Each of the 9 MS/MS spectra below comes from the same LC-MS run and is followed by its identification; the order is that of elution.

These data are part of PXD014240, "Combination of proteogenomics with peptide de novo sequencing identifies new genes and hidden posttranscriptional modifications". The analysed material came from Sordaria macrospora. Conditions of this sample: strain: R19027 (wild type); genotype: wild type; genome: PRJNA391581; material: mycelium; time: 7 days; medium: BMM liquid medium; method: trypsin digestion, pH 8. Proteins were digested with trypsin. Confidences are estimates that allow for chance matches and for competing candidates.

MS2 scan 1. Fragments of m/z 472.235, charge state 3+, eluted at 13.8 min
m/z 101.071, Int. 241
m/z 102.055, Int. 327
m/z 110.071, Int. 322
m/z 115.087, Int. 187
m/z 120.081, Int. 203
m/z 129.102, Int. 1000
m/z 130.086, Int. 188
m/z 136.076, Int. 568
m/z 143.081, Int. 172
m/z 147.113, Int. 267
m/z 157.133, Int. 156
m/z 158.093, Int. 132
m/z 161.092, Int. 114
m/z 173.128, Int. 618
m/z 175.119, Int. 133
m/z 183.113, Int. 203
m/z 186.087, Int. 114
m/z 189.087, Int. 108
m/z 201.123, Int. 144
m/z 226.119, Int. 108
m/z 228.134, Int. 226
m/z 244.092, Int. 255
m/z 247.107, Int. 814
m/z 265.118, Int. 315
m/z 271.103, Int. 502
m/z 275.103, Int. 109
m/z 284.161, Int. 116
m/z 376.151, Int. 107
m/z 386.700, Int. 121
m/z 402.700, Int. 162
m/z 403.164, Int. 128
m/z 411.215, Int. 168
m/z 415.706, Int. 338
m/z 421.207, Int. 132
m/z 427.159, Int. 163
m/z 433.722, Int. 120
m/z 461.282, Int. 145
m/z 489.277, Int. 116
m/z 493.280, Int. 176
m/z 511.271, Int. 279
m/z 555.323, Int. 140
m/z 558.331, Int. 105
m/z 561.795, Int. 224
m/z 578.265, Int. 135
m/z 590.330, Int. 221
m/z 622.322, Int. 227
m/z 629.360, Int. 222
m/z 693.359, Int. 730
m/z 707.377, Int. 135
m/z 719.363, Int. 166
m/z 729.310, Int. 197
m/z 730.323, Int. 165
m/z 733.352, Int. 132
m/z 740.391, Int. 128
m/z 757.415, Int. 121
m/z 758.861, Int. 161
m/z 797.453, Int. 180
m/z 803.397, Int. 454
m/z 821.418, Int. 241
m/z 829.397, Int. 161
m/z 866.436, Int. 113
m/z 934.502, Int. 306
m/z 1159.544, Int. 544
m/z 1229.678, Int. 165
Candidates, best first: {"EYTSLQAEAM[Oxidation]KK": 0.99}
Modifications: oxidation on M10
Elemental formula: C60H99N15O22S
Cleavages seen: 8 of 11
Protein match: Structural maintenance of chromosomes protein (SMACR_04013, A0A8S8ZMK8)
Location: 408-419
Precursor neutral mass: 1413.683 Da
Ion assignments:
ion	m/z
Imm-Q	101.071
a1	102.055
y1-H2O	129.102
y1-NH3	130.086
Imm-Y	136.076
y1	147.113
a2	265.118
b2-H2O	275.103
b3-H2O	376.151
y7-NH3++	402.700
y7++	411.215
y4	493.280
y9++	511.271
y10++	561.795
y5	622.322
y6-CH4SO	629.360
y6	693.359
y7-CH4SO	757.415
y7	821.418
y8	934.502

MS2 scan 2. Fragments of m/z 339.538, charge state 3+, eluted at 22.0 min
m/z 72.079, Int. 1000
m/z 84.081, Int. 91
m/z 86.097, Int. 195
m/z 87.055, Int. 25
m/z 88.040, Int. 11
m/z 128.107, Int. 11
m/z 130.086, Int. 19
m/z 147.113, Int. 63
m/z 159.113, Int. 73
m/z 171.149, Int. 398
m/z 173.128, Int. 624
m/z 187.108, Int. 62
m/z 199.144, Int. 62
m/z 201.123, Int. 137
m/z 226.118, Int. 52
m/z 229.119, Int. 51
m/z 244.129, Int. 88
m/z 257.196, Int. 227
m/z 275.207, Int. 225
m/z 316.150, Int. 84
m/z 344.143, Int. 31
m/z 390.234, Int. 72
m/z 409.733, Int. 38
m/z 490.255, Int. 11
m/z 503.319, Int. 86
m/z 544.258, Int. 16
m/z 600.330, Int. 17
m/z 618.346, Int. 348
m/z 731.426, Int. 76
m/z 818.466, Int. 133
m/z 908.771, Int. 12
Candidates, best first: {"VVSLDLDKK": 0.99}
Modifications: none
Elemental formula: C45H81N11O15
Cleavages seen: 7 of 8
Protein match: Hsp70 protein (SMACR_08182, A0A8S8ZNT1)
Location: 352-360
Precursor neutral mass: 1015.592 Da
Ion assignments:
ion	m/z
Imm-V	72.079
Imm-K-NH3	84.081
Imm-L/I	86.097
Imm-D	88.040
y1-NH3	130.086
y1	147.113
a2	171.149
internal SL-CO	173.128
y3-NH3++	187.108
b2	199.144
internal SL	201.123
internal LD	229.119
internal DK	244.129
y2-H2O	257.196
y2	275.207
internal SLD	316.150
internal DLD	344.143
y3	390.234
y7++	409.733
y4	503.319
y5-H2O	600.330
y5	618.346
y6	731.426
y7	818.466

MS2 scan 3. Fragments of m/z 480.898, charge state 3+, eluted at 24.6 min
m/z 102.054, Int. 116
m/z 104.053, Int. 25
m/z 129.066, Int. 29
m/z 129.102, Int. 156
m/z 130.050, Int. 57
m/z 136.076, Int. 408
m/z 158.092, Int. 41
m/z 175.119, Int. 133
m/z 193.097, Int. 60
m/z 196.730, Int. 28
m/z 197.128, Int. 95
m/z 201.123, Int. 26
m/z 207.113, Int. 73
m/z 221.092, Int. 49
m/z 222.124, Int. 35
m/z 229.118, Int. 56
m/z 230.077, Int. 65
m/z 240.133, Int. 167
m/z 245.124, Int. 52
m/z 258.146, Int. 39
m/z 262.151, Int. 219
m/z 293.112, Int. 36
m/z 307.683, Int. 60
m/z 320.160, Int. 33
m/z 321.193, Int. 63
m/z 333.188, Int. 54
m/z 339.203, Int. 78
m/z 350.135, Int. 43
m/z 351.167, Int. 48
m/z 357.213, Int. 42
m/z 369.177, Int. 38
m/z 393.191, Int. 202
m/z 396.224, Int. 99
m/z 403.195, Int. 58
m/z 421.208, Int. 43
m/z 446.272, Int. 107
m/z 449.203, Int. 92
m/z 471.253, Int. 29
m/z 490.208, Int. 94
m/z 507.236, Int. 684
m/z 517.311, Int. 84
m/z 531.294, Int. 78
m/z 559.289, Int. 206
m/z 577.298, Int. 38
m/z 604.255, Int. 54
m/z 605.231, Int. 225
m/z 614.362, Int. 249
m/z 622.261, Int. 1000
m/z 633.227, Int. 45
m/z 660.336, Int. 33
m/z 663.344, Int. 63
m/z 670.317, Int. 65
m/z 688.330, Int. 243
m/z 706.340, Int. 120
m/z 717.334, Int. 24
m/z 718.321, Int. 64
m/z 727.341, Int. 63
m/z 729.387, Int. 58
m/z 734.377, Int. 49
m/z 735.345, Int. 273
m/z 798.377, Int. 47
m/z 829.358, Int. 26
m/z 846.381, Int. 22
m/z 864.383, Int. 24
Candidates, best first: {"EKVGYEIDNMSR": 0.99}
Modifications: none
Elemental formula: C60H97N17O22S
Cleavages seen: 9 of 11
Protein match: 26S proteasome regulatory subunit RPN2 (SMACR_08623, A0A8S8ZDR2)
Location: 992-1003
Precursor neutral mass: 1439.672 Da
Ion assignments:
ion	m/z
a1	102.054
Imm-M	104.053
Imm-Y	136.076
y1-NH3	158.092
y1	175.119
internal GY-CO	193.097
internal GY	221.092
internal DN	230.077
b2-H2O	240.133
y2-NH3	245.124
b2	258.146
y2	262.151
internal YE	293.112
internal VGY	320.160
b3-H2O	339.203
internal GYE	350.135
b3	357.213
y3	393.191
b4-H2O	396.224
internal VGYE	449.203
y4-NH3	490.208
y4	507.236
b5-H2O	559.289
b5	577.298
y5-H2O	604.255
y5-NH3	605.231
y5	622.261
b6-H2O	688.330
b6	706.340
y6-H2O	717.334
y6-NH3	718.321
y6	735.345
y7-H2O	846.381
y7	864.383
Probable co-eluting peptide: IDKNIQDPALSAR (3+), giving b2 229.118, y3 333.188, y4 446.272, b4 471.253, y5 517.311, y6 614.362, y7 729.387

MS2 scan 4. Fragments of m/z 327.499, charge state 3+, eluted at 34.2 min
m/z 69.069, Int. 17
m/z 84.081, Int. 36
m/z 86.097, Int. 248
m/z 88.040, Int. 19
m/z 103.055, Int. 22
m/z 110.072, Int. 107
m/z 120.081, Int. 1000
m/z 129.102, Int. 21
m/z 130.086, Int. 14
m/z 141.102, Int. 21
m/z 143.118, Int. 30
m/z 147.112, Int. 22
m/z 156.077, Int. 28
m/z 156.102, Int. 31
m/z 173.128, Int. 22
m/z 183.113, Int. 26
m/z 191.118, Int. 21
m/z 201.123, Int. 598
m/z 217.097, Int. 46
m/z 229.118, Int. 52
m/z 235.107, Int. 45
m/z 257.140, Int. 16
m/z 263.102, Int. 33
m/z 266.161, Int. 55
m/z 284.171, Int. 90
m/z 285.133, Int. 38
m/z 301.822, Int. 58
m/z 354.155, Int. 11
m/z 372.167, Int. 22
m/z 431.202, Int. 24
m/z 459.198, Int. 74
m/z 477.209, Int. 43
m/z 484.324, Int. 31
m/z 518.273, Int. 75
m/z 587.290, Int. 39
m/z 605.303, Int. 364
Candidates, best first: {"FDISSFHK": 0.99}
Modifications: none
Elemental formula: C46H65N11O13
Cleavages seen: 5 of 7
Protein match: MON2 protein (SMACR_03354, A0A8S8ZKV0)
Location: 1492-1499
Precursor neutral mass: 979.475 Da
Ion assignments:
ion	m/z
Imm-K-NH3	84.081
Imm-L/I	86.097
Imm-D	88.040
Imm-H	110.072
Imm-F	120.081
y1-H2O	129.102
y1-NH3	130.086
y1	147.112
internal IS-CO	173.128
internal IS-H2O	183.113
internal IS	201.123
internal DI	229.118
a2	235.107
internal FH-CO	257.140
b2	263.102
y2-H2O	266.161
y2	284.171
internal FH	285.133
internal SFH-H2O	354.155
internal SFH	372.167
internal SSFH	459.198
y4	518.273
y5-H2O	587.290
y5	605.303

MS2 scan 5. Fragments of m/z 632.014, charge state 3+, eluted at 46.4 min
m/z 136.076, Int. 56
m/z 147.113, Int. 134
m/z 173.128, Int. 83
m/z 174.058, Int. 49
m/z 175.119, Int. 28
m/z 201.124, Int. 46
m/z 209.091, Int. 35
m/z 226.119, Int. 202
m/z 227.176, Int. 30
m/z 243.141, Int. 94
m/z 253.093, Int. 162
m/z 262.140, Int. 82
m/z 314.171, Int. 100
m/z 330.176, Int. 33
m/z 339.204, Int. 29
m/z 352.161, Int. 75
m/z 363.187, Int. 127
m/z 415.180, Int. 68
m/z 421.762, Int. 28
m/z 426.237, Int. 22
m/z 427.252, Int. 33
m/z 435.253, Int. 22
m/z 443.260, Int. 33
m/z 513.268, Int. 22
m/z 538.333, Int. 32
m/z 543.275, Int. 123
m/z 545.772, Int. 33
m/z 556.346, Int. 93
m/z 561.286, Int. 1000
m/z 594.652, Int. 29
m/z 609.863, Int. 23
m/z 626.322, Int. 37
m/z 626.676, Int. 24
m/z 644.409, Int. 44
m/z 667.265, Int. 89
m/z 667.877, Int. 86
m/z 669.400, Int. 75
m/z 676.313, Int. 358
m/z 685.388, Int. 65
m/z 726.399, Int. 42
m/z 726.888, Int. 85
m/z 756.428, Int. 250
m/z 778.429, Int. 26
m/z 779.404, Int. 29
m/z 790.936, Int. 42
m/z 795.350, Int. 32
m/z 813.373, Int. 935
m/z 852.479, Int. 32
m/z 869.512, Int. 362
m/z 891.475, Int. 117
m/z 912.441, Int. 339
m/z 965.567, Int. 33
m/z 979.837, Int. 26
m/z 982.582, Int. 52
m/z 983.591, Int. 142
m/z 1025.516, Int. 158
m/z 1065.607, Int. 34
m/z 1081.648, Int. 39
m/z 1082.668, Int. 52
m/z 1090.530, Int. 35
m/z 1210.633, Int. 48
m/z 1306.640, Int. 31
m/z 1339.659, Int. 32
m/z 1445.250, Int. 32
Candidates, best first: {"LSNKLEALLVHDPTTDK": 0.99}
Modifications: none
Elemental formula: C83H140N22O28
Cleavages seen: 13 of 16
Protein match: Uncharacterized protein (SMACR_12071, A0A8S8ZY69)
Location: 233-249
Precursor neutral mass: 1893.020 Da
Ion assignments:
ion	m/z
y1	147.113
a2	173.128
b2	201.124
internal LL	227.176
internal HD	253.093
y2	262.140
internal LEA	314.171
internal SNK	330.176
internal VHD	352.161
y3	363.187
internal DPTT	415.180
b4-NH3	426.237
internal LEAL	427.252
b8++	435.253
b4	443.260
y9++	513.268
b5-H2O	538.333
y5-H2O	543.275
b5	556.346
y5	561.286
b11++	609.863
y6	676.313
b6	685.388
y13++	726.399
b7	756.428
y7-H2O	795.350
y7	813.373
b8-NH3	852.479
b8	869.512
y8	912.441
b9-NH3	965.567
b9	982.582
y9	1025.516
b10	1081.648

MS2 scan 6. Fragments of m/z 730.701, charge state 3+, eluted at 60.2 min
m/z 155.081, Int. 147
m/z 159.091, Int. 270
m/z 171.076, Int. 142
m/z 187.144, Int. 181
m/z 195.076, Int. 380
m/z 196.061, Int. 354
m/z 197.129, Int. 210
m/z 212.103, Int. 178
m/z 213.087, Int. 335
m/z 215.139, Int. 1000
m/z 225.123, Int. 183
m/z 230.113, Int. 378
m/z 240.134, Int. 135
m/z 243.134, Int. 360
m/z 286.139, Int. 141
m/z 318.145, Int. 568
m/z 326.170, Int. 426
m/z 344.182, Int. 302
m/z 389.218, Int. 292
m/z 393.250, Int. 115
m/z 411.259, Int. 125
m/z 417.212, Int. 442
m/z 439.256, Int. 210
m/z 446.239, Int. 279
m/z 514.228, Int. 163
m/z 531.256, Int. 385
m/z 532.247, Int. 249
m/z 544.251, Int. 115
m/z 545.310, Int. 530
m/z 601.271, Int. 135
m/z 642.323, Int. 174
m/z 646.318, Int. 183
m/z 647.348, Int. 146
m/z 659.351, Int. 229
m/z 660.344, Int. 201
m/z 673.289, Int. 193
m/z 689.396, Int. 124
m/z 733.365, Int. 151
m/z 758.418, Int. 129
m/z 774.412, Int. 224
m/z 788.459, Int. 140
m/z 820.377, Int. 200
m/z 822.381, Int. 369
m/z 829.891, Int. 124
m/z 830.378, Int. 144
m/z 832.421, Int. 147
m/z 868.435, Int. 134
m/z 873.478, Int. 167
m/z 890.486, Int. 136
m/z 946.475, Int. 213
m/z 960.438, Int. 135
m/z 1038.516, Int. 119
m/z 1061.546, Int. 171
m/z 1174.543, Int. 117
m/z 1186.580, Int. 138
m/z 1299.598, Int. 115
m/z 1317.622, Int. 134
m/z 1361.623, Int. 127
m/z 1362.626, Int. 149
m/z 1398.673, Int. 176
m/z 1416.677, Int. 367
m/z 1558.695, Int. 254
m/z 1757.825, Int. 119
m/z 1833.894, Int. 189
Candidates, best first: {"ELTIEKGDGWGMVKPGYVNP": 0.90}
Modifications: none
Elemental formula: C99H152N24O30S
Cleavages seen: 8 of 19
Protein match: CENP-V/GFA domain-containing protein (SMACR_01804, A0A8S9A3H4)
Location: 301-320
Precursor neutral mass: 2189.081 Da
Ion assignments:
ion	m/z
Imm-W	159.091
y2-H2O	212.103
y2-NH3	213.087
a2	215.139
b2-H2O	225.123
y2	230.113
b2	243.134
internal PGY	318.145
b3-H2O	326.170
b3	344.182
internal PGYV	417.212
b4-H2O	439.256
internal KPGY	446.239
internal PGYVN	531.256
y6	646.318
y7	774.412
b8-H2O	868.435
y8	873.478
y10	1061.546
b11	1186.580
b12-H2O	1299.598
b12	1317.622
b13-H2O	1398.673
b13	1416.677

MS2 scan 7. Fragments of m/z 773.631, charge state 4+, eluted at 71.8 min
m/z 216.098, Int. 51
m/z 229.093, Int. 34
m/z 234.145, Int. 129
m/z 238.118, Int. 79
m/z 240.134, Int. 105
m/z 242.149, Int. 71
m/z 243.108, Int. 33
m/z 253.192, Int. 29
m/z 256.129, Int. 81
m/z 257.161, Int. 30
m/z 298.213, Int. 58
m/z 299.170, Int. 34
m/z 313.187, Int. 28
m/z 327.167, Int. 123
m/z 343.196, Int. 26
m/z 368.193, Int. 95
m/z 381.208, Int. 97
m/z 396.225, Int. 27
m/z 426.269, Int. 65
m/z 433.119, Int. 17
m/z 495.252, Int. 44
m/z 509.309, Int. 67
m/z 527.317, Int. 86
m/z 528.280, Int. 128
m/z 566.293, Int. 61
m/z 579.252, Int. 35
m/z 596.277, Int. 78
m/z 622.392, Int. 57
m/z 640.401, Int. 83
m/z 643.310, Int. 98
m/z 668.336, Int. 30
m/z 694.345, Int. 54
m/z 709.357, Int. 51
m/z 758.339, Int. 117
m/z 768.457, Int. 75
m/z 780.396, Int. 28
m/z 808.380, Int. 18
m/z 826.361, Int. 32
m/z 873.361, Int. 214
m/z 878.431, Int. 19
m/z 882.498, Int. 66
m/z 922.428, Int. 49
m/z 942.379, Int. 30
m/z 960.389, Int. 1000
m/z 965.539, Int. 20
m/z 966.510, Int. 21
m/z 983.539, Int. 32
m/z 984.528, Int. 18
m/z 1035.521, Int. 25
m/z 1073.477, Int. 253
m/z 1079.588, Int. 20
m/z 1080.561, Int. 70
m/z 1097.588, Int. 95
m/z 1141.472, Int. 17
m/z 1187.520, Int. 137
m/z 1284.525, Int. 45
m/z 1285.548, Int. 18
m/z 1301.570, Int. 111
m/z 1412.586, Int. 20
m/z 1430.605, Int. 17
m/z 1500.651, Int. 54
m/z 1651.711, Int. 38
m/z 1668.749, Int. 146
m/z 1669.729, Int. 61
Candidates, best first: {"IAIQTLQNTNPSAAPAAQNNLSDDDFFSK": 0.99}
Modifications: none
Elemental formula: C133H207N37O48
Cleavages seen: 20 of 28
Protein match: Protein transport protein SEC31 (SMACR_06728, A0A8S8ZL78)
Location: 321-349
Precursor neutral mass: 3090.495 Da
Ion assignments:
ion	m/z
internal NT	216.098
internal NN	229.093
y2	234.145
internal AAP	240.134
internal IQ	242.149
internal QN	243.108
y4-NH3++	256.129
b3	298.213
internal AIQ	313.187
internal PSAA	327.167
internal IQT	343.196
internal PAAQ	368.193
y3	381.208
b4	426.269
internal SDDD	433.119
internal PSAAPA	495.252
b5-H2O	509.309
b5	527.317
y4	528.280
internal PAAQNN	596.277
b6-H2O	622.392
b6	640.401
y5	643.310
y6	758.339
b7	768.457
y15-NH3++	826.361
y7	873.361
b8	882.498
y8-H2O	942.379
y8	960.389
b9-H2O	965.539
b9-NH3	966.510
b9	983.539
y9	1073.477
b10-H2O	1079.588
b10-NH3	1080.561
b10	1097.588
y10	1187.520
y11-NH3	1284.525
y11	1301.570
y12-NH3	1412.586
y13	1500.651
y15-NH3	1651.711
y15	1668.749

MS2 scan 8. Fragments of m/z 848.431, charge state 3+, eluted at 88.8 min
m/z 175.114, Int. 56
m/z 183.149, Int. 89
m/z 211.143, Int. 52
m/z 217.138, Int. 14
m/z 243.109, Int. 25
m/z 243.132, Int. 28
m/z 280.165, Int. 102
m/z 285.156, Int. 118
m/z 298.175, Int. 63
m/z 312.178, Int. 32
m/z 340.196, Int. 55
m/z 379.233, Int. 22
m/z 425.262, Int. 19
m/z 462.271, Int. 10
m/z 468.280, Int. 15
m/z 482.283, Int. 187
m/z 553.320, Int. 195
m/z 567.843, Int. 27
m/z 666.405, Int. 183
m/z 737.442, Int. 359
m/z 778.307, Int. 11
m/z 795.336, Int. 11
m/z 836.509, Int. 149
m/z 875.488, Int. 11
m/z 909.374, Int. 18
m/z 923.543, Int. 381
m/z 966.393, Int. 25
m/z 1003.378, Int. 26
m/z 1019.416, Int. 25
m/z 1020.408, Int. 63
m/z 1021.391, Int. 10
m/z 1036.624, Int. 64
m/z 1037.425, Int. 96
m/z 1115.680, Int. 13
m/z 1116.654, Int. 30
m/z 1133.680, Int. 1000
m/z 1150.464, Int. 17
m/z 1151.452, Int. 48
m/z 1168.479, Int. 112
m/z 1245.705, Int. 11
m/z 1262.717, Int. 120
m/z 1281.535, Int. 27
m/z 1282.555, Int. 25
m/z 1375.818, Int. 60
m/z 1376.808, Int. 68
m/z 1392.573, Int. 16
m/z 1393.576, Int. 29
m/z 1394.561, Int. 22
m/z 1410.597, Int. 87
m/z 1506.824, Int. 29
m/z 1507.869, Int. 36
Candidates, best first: {"IGNMSYENGAMLEPLSVALAGLHR": 0.99}
Modifications: none
Elemental formula: C110H179N31O34S2
Cleavages seen: 17 of 23
Protein match: L-arabinitol 4-dehydrogenase (SMACR_01326, A0A8S8ZWD2)
Location: 151-174
Precursor neutral mass: 2542.271 Da
Ion assignments:
ion	m/z
internal PL-CO	183.149
internal PL	211.143
internal NGA	243.109
internal LE	243.132
internal PLS-H2O	280.165
b3	285.156
internal PLS	298.175
y2	312.178
y3	425.262
y9++	462.271
internal PLSVA	468.280
y4	482.283
y5	553.320
y6	666.405
y7	737.442
b7-NH3	778.307
b7	795.336
y8	836.509
b8	909.374
y9	923.543
b9	966.393
b10-H2O	1019.416
b10-NH3	1020.408
y10	1036.624
b10	1037.425
y11-H2O	1115.680
y11-NH3	1116.654
y11	1133.680
b11-H2O	1150.464
b11-NH3	1151.452
b11	1168.479
y12-NH3	1245.705
y12	1262.717
y13	1375.818
b13-H2O	1392.573
b13-NH3	1393.576
b13	1410.597
y14	1506.824

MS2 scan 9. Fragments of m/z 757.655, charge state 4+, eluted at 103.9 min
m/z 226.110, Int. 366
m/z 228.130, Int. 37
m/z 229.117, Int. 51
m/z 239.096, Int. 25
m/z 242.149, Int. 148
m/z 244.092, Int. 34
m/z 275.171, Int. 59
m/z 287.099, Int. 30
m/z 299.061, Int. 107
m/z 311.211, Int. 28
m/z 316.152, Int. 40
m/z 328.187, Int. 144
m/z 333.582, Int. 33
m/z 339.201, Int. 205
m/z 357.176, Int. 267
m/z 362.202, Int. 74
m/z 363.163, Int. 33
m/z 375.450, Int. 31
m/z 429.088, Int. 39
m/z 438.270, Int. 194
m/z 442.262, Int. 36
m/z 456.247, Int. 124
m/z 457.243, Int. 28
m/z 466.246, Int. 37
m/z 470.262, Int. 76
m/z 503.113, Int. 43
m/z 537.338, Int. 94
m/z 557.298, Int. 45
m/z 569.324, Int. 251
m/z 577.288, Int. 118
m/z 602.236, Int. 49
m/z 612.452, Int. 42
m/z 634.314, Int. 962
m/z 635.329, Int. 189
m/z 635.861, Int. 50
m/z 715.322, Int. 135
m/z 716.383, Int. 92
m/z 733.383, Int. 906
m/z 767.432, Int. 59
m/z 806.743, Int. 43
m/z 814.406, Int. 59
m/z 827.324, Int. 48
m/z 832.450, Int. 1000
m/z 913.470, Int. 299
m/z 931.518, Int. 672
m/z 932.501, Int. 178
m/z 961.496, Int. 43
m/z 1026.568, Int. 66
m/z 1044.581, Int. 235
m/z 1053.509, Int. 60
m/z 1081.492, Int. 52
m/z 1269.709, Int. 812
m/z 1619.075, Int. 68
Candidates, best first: {"LQDLVFNTIGNDSLDLPQIVVVGSQSAGK": 0.90}
Modifications: none
Elemental formula: C133H219N35O45
Cleavages seen: 13 of 28
Protein match: dynamin GTPase (SMACR_08468, A0A8S8ZH50)
Location: 15-43
Precursor neutral mass: 3026.591 Da
Ion assignments:
ion	m/z
internal DL	229.117
b2	242.149
internal QD	244.092
y3	275.171
internal GND	287.099
internal DSL	316.152
internal DLV	328.187
internal LPQ	339.201
b3	357.176
y4	362.202
internal FNT	363.163
internal PQIV	438.270
a4	442.262
internal QDLV	456.247
b4	470.262
internal PQIVV	537.338
b5	569.324
y6	577.288
y7	634.314
y8	733.383
y9	832.450
b8-H2O	913.470
y10	931.518
b9-H2O	1026.568
b9	1044.581
y13	1269.709